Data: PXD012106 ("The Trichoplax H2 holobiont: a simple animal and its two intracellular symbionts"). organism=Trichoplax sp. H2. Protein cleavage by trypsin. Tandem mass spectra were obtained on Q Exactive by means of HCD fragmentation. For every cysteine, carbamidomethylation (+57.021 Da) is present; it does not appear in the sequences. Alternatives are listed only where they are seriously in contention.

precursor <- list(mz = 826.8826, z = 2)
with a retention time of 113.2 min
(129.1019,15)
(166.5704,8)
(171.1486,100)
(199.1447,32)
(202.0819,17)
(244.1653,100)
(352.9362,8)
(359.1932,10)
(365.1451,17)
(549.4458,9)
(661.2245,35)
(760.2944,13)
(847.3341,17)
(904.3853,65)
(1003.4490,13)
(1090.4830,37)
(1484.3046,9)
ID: VVSNYSVGCDNVDPK
Conf.: 90%
Modified residues: only the fixed ones | Precursor error: -0.3 ppm | Explained intensity: 80% | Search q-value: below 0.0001
Annotation: 244.1653 is y2; 359.1932 is y3; 904.3853 is y8; 1003.4490 is y9; 1090.4830 is y10; 199.1447 is b2; 129.1019 is y1-H2O; 171.1486 is a2; 202.0819 is int(SN); 365.1451 is int(SNY)